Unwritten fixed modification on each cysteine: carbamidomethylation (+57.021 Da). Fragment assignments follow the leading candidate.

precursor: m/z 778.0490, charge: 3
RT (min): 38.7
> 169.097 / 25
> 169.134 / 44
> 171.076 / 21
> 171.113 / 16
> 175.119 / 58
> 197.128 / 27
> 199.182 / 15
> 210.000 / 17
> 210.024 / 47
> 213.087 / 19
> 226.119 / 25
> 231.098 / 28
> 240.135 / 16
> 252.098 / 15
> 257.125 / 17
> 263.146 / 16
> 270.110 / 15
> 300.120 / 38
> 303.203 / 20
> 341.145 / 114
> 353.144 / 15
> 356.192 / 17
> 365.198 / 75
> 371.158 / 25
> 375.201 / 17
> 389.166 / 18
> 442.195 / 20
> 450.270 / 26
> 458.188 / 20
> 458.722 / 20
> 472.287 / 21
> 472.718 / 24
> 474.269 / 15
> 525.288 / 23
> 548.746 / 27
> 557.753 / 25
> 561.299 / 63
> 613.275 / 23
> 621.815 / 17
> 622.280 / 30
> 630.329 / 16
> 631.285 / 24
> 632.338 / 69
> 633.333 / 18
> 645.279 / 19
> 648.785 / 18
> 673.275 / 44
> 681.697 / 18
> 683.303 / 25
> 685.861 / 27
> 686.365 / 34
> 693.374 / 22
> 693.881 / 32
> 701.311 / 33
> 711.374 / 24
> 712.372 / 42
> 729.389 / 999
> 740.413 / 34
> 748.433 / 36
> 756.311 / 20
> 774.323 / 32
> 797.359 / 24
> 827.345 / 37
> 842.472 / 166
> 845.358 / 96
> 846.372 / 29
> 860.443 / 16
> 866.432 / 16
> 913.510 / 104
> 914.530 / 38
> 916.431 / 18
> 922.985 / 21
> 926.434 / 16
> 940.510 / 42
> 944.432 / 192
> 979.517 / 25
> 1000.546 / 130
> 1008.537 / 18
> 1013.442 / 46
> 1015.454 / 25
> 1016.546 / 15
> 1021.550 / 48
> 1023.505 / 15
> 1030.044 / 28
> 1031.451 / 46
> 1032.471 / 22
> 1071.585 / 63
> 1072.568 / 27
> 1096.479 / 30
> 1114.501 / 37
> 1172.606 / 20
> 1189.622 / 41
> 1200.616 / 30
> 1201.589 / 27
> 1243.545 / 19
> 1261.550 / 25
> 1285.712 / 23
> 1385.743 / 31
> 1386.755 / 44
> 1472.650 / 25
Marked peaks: 169.10: PA internal, 171.11: AV internal, 175.12: y1, 213.09: TE-H2O internal, 231.10: TE internal, 356.19: y7-H2O++, 365.20: y7++, 375.20: y3, 389.17: STEA internal, 472.72: b8++, 474.27: y4, 557.75: b10-H2O++, 561.30: y5, 622.28: b11-H2O++, 631.29: b11++, 632.34: y6, 645.28: a5, 673.28: b5, 685.86: y14-H2O++, 686.37: y14-H2O++ isotope, 701.31: b13-H2O++, 711.37: y7-H2O, 712.37: y7-NH3, 729.39: y7, 756.31: b6-H2O, 774.32: b6, 827.35: b7-H2O, 842.47: y8, 845.36: b7, 913.51: y9, 916.43: a8, 926.43: b8-H2O, 944.43: b8, 1000.55: y10, 1013.44: b9-H2O, 1031.45: b9, 1071.59: y11, 1114.50: b10-H2O, 1200.62: y12, 1243.55: b11-H2O, 1261.55: b11, 1472.65: b14-H2O
Peptide candidates:
1. FDCHLTAVSTEASALPASVAER (99%)
Calculated monoisotopic mass: 2331.1165 Da; Error: +3.7 ppm; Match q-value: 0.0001; Precursor neutral mass: 2331.125 Da

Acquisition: The sample was sourced from Toxoplasma gondii GT1. Sample details: material: tachyzoites. Protease for the digest: trypsin. Spectra were acquired on Q Exactive.